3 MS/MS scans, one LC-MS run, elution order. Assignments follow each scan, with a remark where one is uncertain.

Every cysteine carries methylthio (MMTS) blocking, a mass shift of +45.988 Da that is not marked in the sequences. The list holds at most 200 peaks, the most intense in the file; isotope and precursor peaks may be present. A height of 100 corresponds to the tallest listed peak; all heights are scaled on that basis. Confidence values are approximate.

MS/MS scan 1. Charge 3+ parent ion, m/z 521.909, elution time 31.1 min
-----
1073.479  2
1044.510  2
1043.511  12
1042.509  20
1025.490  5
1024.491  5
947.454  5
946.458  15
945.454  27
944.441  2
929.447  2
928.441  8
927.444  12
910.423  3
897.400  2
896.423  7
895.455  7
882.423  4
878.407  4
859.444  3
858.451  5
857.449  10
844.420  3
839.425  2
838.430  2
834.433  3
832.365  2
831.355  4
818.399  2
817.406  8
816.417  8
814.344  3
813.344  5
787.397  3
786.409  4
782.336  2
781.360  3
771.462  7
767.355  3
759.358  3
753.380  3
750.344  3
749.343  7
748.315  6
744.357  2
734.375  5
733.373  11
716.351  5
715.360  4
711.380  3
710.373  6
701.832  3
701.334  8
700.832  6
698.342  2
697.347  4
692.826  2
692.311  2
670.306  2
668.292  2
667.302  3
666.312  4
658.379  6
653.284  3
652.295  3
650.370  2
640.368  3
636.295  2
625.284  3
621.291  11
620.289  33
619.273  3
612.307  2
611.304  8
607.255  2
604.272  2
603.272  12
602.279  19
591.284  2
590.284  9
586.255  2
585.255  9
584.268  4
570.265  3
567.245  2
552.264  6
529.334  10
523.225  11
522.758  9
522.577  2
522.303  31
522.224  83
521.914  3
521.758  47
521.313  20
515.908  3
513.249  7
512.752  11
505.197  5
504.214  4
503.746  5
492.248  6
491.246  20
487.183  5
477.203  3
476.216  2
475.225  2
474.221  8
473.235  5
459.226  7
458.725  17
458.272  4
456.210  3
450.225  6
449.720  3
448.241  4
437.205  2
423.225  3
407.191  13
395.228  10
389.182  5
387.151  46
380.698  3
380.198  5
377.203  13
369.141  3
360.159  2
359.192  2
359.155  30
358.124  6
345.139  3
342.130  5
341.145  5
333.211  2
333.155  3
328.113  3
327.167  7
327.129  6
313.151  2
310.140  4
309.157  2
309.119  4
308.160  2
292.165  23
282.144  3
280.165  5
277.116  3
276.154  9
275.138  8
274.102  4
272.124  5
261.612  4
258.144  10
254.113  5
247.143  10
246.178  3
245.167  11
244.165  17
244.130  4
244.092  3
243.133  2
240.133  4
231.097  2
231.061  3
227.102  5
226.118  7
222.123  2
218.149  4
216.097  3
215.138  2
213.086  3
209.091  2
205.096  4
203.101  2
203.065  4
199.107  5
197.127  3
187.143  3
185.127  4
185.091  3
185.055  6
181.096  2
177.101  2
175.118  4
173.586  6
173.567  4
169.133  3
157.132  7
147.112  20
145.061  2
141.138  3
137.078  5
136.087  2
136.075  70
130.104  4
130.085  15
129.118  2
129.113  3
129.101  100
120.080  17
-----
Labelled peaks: y1 +K at 147.112 | y2 +E at 276.154 | y3 +T at 377.203 | y4 +N at 491.246 | y5 +E at 620.289 | y6 +L at 733.373 | y7 +T(-h2o) at 816.417 | y8 +E at 945.454 | y8++ at 473.235 | y9 +P at 1042.509 | y12++ +KDD at 700.832 | b2 +YK at 292.165 | b3 +D at 407.191 | b4++ +D at 261.612 | b5 +P at 619.273 | b5++ at 310.140 | b6 +E at 748.315 | b7 +T(-h2o) at 831.355 | b8 +L at 944.441 | b9 +E at 1073.479 | y1-H2O at 129.101 | y1-NH3 at 130.085 | y2-H2O at 258.144 | y3-H2O at 359.192 | y4-NH3 at 474.221 | y5-H2O at 602.279 | y5-NH3 at 603.272 | y6-H2O at 715.360 | y6-NH3 at 716.351 | y8-H2O at 927.444 | y9-H2O at 1024.491 | y9-NH3 at 1025.490 | y9-H2O++ at 512.752 | y10-H2O++ at 570.265 | y12-NH3++ at 692.311 | b2-NH3 at 275.138 | b3-H2O at 389.182 | b4-H2O at 504.214 | b4-NH3 at 505.197 | b7-H2O at 813.344 | b10-H2O++ at 585.255 | prec-H2O+++ at 515.908 | prec+++ at 521.914 | T(-h2o)L-CO internal at 169.133 | DP-CO internal at 185.091 | T(-h2o)L internal at 197.127 | PE-CO internal at 199.107 | DD-CO internal at 203.065 | TE-CO internal at 203.101 | PE-H2O internal at 209.091 | DP internal at 213.086 | LE-CO internal at 215.138 | NT internal at 216.097 | PE internal at 227.102 | DD internal at 231.061 | TE internal at 231.097 | LE internal at 243.133 | EN internal at 244.092 | KD internal at 244.130 | ENT-H2O internal at 327.129 | DDP internal at 328.113 | DPE internal at 342.130 | ENT internal at 345.139 | KDD internal at 359.155 | PET(-h2o)L internal at 423.225 | KDDP internal at 456.210 | PET(-h2o)LE internal at 552.264 | PET(-h2o)LEN internal at 666.312 | imm. Y at 136.075 | imm. Y isotope at 137.078 | KDD internal isotope at 360.159 | y4-NH3 isotope at 475.225 | y4 isotope at 492.248 | y9-H2O++ isotope at 513.249 | y5-NH3 isotope at 604.272 | y5 isotope at 621.291 | y12++ isotope at 701.334 | y12++ 2nd isotope at 701.832 | y6 isotope at 734.375 | b7-H2O isotope at 814.344 | b7 isotope at 832.365 | y8-H2O isotope at 928.441 | y8-H2O 2nd isotope at 929.447 | y8 isotope at 946.458 | y8 2nd isotope at 947.454 | y9 isotope at 1043.511 | y9 2nd isotope at 1044.510
Peptide: YKDDPET(-h2o)LENTEK
Match confidence: 0.85
Also possible: something else (0.15)
Calculated monoisotopic mass: 1562.7100 Da | From protein: ABPA2 (Scgb1b2, O35176) | Position in protein: 51-63 | Neutral mass: 1562.705 Da

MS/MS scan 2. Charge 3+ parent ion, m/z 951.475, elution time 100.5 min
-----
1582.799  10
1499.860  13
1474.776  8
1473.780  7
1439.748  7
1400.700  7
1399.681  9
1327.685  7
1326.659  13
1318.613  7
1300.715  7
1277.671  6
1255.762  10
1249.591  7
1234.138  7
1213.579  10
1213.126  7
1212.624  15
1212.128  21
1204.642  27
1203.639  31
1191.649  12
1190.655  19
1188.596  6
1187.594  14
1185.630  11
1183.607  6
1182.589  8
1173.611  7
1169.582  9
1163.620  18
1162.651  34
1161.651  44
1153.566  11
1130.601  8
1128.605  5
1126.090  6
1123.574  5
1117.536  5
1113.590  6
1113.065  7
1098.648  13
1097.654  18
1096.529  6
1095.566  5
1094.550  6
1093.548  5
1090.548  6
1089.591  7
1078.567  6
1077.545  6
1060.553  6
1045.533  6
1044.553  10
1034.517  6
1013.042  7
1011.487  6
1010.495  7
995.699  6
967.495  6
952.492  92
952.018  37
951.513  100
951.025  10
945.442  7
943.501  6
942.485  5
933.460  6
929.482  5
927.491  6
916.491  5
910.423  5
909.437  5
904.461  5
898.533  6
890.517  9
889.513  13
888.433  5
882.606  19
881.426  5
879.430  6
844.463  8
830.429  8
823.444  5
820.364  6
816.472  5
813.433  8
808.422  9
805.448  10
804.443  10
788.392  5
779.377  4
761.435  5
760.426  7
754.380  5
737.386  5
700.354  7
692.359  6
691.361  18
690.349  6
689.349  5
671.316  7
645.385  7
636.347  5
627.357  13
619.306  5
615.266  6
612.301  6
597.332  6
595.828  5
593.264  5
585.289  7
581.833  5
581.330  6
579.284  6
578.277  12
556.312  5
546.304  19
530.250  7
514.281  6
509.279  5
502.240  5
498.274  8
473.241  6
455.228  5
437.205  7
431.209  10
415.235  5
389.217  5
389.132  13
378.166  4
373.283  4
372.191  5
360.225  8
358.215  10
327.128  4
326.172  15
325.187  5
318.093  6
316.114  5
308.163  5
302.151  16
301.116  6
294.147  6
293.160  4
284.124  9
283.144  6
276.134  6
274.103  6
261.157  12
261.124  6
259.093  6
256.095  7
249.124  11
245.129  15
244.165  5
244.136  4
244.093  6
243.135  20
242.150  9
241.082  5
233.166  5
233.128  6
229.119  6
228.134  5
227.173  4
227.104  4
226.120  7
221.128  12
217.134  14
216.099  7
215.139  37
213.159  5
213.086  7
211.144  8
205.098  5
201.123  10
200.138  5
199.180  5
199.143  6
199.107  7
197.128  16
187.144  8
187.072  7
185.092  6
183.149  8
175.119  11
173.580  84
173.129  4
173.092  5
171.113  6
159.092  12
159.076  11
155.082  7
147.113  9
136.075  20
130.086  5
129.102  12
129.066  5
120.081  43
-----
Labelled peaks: y1 +K at 147.113 | y2 +M(ox) at 294.147 | y3 +H at 431.209 | y4 +F at 578.277 | y5 +L at 691.361 | y6 +I at 804.443 | y9 +PFL at 1161.651 | y9++ at 581.330 | b2 +EI at 243.135 | y1-H2O at 129.102 | y1-NH3 at 130.086 | y4-CH4SO at 514.281 | y9-CH4SO at 1097.654 | b3-H2O at 326.172 | b4-H2O at 473.241 | a2 at 215.139 | imm. F at 120.081 | b2 isotope at 244.136 | y4 isotope at 579.284 | y9++ isotope at 581.833 | y5 isotope at 692.359 | y9-CH4SO isotope at 1098.648 | y9 isotope at 1162.651
Peptide: EITFENGEELTEEGLPFLILFHM(ox)K
Match confidence: 0.90
Calculated monoisotopic mass: 2851.3990 Da | Neutral mass: 2851.403 Da

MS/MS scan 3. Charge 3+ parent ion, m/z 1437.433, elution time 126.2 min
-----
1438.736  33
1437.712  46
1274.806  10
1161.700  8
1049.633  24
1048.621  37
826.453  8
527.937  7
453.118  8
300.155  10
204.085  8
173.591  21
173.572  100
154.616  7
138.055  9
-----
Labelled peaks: y9 at 1048.621 | y10 +L at 1161.700 | y11 +L at 1274.806 | b3 +AEV at 300.155 | y9 isotope at 1049.633
Peptide: AEVLNPMINSVFLEGSNSTTYVQDALQLLLPVLQVSHIR via the M+1 peak
Match confidence: 0.55
Also possible: something else (0.45)
Neutral mass: 4309.277 Da (M+1 peak)

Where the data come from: Source organism: Mus musculus. The study compares the lacrimal gland proteome of a mouse model of Sjögren's disease and aqueous-deficient dry eye with wild-type control mice. Lacrimal glands from 38-week-old male NOD-derived NOR/LtJ mice and age- and sex-matched BALB/c controls were analysed by label-free quantitative proteomics. Lacrimal glands lysed in 8 M urea buffer, sonicated; 200 µg protein digested with trypsin/Lys-C on S-Trap; nanoLC (C18, 120 min gradient) on Orbitrap Fusion, DDA top-20 HCD, label-free quantitation. Experimental condition: material: lacrimal gland; strain: BALB/c; health: healthy control; time: 38 weeks of age; extract: urea lysate, S-Trap tryptic digest. Proteins were digested with trypsin. The peptide ions were fragmented by HCD; the mass spectrometer was Orbitrap Fusion ETD.